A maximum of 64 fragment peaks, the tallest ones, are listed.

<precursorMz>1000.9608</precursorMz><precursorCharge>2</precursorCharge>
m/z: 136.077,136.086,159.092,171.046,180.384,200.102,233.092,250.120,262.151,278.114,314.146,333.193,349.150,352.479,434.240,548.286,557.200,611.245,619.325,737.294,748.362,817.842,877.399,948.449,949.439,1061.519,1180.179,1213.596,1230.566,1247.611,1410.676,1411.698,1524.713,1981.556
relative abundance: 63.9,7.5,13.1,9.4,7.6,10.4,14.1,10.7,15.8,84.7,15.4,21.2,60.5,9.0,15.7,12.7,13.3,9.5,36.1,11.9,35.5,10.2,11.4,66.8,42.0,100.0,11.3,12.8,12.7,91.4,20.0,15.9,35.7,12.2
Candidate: YNAQNYWLAEEANTWK [firm]
Modifications: none
Elemental formula: C92H125N23O28
Precursor error: +0.3 ppm
Bond coverage: 13 of 15
Observed mass: 1999.907 Da
Order not fixed by the main ion series: Y1-N2, W15-K16
Ions assigned:
  333.193 y2
  434.240 y3
  548.286 y4
  619.325 y5
  748.362 y6
  877.399 y7
  948.449 y8
  1061.519 y9
  1247.611 y10
  1410.676 y11
  1524.713 y12
  278.114 b2
  349.150 b3
  1230.566 y10-17
  737.294 b6-17
  250.120 a2
  200.102 int AQ
  314.146 int NAQ
  136.077 immonium Y
  159.092 immonium W

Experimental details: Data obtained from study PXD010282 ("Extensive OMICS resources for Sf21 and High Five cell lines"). Species in the dataset: Spodoptera frugiperda and Trichoplusia ni. Sample details: strain: High Five; material: cells; extract: tryptic peptides, high pH reversed-phase prefractionated; method: MaxQuant Andromeda peak list, HCD FTMS. The sample was digested using trypsin. The peak lists were processed by MaxQuant, which moves fragments of known charge to their 1+ m/z.